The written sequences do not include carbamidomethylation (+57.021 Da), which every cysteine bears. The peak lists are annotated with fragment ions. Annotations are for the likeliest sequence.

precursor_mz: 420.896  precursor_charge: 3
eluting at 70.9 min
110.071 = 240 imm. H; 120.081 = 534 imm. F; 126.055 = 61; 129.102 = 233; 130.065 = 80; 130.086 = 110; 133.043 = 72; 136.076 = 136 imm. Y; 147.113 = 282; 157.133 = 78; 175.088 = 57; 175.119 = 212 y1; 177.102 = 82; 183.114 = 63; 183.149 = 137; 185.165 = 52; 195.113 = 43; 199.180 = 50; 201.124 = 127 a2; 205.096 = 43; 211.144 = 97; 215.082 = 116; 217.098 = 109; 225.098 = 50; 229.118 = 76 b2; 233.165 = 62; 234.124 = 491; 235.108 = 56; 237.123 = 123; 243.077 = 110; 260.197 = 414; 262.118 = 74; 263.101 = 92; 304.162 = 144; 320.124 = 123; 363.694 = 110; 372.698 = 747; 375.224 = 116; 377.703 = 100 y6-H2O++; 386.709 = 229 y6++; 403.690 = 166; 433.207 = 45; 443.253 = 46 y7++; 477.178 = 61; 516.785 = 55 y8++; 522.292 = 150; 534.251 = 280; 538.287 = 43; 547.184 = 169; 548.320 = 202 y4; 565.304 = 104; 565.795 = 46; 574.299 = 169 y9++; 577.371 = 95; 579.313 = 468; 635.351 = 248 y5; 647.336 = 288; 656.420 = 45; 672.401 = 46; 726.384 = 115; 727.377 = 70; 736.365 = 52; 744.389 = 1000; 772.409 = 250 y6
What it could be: {"LDFIHSPYIR": "almost certain"}
Modified residues: none
Explained intensity: 25%
Cleavages seen: 7 of 9
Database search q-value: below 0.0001
Neutral mass: 1259.666 Da
Stretches of unproven order: P7-I9
Probable co-eluting peptide: NFGFDLK/2 at m/z 420.72, with y1 147.113 | y2 260.197 | b2 262.118 | y3 375.224 | y4 522.292 | y5 579.313 | y6 726.384

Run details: Protein cleavage by trypsin. MS2 spectra: HCD, acquired on Orbitrap Exploris 480.